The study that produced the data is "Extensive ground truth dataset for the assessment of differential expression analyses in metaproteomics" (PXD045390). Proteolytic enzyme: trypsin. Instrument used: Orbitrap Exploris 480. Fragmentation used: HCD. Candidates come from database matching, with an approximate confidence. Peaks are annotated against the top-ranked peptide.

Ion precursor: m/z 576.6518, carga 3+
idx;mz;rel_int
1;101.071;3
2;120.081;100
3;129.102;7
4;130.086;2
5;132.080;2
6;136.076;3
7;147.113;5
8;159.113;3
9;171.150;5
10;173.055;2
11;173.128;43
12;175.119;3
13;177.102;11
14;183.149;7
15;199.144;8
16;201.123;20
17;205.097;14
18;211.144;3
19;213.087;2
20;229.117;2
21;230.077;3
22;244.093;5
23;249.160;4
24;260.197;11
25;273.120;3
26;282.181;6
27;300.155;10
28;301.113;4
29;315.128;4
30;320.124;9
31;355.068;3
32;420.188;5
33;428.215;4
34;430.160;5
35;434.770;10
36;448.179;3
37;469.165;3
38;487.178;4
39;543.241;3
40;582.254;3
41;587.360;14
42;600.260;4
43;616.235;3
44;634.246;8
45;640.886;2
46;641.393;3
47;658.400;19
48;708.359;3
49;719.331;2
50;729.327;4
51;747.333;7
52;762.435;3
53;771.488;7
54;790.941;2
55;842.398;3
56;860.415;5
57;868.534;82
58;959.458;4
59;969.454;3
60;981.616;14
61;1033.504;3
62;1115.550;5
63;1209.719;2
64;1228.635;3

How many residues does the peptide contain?
17 residues long.

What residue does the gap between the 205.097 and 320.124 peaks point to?
Gap 115.027: aspartate (D), residue mass 115.027.

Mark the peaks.
175.12: y1 +R
587.36: y5
658.40: y6 +A
771.49: y7 +L
868.53: y8 +P
434.77: y8^2+
981.62: y9 +L
1209.72: y11 +DI
640.89: y12^2+ +A
762.44: y15^2+ +DGA
790.94: y16^2+ +G
205.10: b2 +FG
320.12: b3 +D
448.18: b5 +GA
634.25: b7 +AD
747.33: b8 +I
860.42: b9 +L
616.24: b7-H2O
729.33: b8-H2O
842.40: b9-H2O
177.10: a2
420.19: a5
719.33: a8
173.06: internal GD
183.15: internal LP-CO
211.14: internal LP
229.12: internal DI
230.08: internal GDG
244.09: internal DGA
282.18: internal PLA
300.16: internal ADI
301.11: internal GDGA
315.13: internal DGAA
120.08: immonium F
641.39: y12^2+ iso1

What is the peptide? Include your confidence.
FGDGAADILPLAGLNKR (near certain)
Further peaks fit a co-eluting peptide: TVLSVLGVNHFDADLK/3 at m/z 576.65, with y1 147.11, b2 201.12, y2 260.20, y6 708.36, y8 959.46, y10 1115.55, y11 1228.64